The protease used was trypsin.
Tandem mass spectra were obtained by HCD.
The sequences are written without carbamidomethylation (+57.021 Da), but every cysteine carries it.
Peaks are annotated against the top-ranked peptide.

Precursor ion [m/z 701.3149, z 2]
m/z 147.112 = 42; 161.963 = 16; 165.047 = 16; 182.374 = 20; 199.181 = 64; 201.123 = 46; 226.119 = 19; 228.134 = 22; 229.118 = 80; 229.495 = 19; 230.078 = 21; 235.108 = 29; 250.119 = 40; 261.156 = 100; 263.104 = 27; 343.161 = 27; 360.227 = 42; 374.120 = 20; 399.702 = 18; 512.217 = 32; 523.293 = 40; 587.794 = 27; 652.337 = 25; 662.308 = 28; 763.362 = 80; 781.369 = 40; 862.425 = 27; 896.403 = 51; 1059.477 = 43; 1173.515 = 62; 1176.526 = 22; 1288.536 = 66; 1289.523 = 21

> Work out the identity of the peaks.
147.112	y1
201.123	a2
229.118	b2
230.078	internal DN
261.156	y2
343.161	b3
360.227	y3
374.120	internal DEE
523.293	y4
652.337	y5
763.362	y6-H2O
781.369	y6
896.403	y7
1059.477	y8
1173.515	y9
1288.536	y10

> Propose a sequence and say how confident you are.
IDNYDEEYVNK (0.99)